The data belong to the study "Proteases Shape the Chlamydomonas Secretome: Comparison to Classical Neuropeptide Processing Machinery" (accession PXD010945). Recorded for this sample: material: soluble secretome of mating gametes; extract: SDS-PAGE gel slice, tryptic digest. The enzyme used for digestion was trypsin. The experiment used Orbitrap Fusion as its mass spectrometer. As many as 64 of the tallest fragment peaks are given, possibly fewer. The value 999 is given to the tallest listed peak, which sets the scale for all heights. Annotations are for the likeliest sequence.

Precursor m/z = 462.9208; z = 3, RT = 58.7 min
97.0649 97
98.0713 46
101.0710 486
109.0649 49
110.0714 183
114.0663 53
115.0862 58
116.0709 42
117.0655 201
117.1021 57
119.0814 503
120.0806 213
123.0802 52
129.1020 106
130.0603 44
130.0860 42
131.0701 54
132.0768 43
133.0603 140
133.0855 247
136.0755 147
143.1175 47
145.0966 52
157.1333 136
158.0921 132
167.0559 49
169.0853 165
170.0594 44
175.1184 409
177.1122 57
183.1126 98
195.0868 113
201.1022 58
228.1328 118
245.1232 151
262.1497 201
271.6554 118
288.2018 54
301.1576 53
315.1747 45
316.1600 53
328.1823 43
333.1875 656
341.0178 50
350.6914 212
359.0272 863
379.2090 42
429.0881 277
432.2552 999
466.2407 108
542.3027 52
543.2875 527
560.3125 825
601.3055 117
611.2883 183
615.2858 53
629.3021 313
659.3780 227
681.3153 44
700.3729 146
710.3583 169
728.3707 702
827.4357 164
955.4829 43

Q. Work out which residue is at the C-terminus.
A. Arginine [R].

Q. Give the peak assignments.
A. 175.12 y1 +R | 262.15 y2 +S | 333.19 y3 +A | 432.26 y4 +V | 560.31 y5 +Q | 659.38 y6 +V | 379.21 b4 | 466.24 b5 +S | 629.30 b6 +Y | 728.37 b7 +V | 827.44 b8 +V | 158.09 y1-17 | 245.12 y2-17 | 315.17 y3-18 | 316.16 y3-17 | 542.30 y5-18 | 543.29 y5-17 | 271.66 y5-18^2 | 611.29 b6-18 | 710.36 b7-18 | 157.13 a2 | 601.31 a6 | 700.37 a7 | 195.09 internal GH | 228.13 internal VQ | 101.07 immonium Q | 110.07 immonium H | 136.08 immonium Y

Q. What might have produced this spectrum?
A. ALGHSYVVQVASR - 99%

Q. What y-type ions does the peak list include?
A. y1, y2, y3, y4, y5 and y6.

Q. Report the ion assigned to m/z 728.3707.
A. The peak at m/z 728.3707 is assigned to b7, which represents the first 7 residues (ALGHSYV), charge 1+.